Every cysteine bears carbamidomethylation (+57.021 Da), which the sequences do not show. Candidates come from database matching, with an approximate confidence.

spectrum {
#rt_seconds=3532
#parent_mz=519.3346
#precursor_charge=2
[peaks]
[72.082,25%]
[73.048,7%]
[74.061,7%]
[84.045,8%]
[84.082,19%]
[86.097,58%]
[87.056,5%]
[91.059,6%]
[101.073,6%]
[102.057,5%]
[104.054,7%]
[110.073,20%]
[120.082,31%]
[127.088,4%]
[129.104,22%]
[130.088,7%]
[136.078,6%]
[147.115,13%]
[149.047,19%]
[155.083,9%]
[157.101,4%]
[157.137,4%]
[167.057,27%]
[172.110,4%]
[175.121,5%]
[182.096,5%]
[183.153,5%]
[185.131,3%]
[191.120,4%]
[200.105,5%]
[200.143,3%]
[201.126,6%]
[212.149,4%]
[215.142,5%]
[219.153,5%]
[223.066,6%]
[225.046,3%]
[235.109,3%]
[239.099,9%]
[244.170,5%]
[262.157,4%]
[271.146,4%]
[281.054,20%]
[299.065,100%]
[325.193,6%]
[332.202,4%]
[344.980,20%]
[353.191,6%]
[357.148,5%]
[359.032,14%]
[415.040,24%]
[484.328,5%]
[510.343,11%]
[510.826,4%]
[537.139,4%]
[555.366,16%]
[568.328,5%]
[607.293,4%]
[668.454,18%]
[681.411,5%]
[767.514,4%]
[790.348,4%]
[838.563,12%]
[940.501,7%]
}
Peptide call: QAAVLAVLPR 90%
Modifications: none
Bond coverage: 6 of 9
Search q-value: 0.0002
Organism: Homo sapiens
Precursor neutral mass: 1036.655 Da
Specificity: one end was not made by the enzyme
Residues the ladder does not order: Q1-A2, V7-P9
Fragment assignments: 72.082 [V immonium], 84.045 [Q-NH3 immonium], 86.097 [L/I immonium], 101.073 [a1], 172.110 [a2], 175.121 [y1], 182.096 [b2-H2O], 200.105 [b2], 271.146 [b3], 353.191 [b4-NH3], 484.328 [y4], 510.826 [p-NH3²⁺], 555.366 [y5], 668.454 [y6], 767.514 [y7], 838.563 [y8]

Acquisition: Source organism: Homo sapiens. Sample details: strain: HK-2; material: cells. Digestion protease: trypsin. Instrument: Q Exactive, HCD.